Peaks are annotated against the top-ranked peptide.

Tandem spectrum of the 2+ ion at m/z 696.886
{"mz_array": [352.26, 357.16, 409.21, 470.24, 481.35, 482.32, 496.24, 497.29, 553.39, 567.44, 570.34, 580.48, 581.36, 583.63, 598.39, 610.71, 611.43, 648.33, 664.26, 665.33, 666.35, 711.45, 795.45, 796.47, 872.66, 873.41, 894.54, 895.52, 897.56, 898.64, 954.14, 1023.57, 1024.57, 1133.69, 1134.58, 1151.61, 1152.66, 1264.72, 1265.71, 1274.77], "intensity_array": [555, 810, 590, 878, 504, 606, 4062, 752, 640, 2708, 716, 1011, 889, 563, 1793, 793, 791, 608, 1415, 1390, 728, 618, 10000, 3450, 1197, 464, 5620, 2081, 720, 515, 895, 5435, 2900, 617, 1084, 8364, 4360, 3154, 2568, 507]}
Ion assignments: 409.21 y3 +FSR, 496.24 y4 +S, 795.45 y6 +IW, 894.54 y7 +V, 1023.57 y8 +E, 1151.61 y9 +Q, 1264.72 y10 +I, 598.39 b5, 711.45 b6 +I, 897.56 b7 +W, 664.26 y5-H2O, 1133.69 y9-H2O, 1134.58 y9-NH3, 567.44 y9-H2O^2, 352.26 b3-H2O, 481.35 b4-H2O, 482.32 b4-NH3, 580.48 b5-H2O, 570.34 a5, 497.29 y4+i, 796.47 y6+i, 895.52 y7+i, 898.64 b7+i, 1024.57 y8+i, 1152.66 y9+i, 1265.71 y10+i
Putative peptide: KIQEVIWSFSR - 99%
Theoretical neutral mass: 1391.7561 Da | Explained intensity: 86% | Cleavages seen: 8 of 10

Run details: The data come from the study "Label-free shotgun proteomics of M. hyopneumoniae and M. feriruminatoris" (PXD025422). The study covers Mesomycoplasma hyopneumoniae 232 and Mycoplasma feriruminatoris. Experimental condition: strain: 232; material: cells; medium: Hayflick medium without glucose with 0.5% sodium pyruvate; time: 48 h growth. The proteins had been digested by trypsin. Acquisition details: instrument LTQ Orbitrap Velos, fragmentation CID. Fragment masses are of low resolution, good to about 0.5 m/z.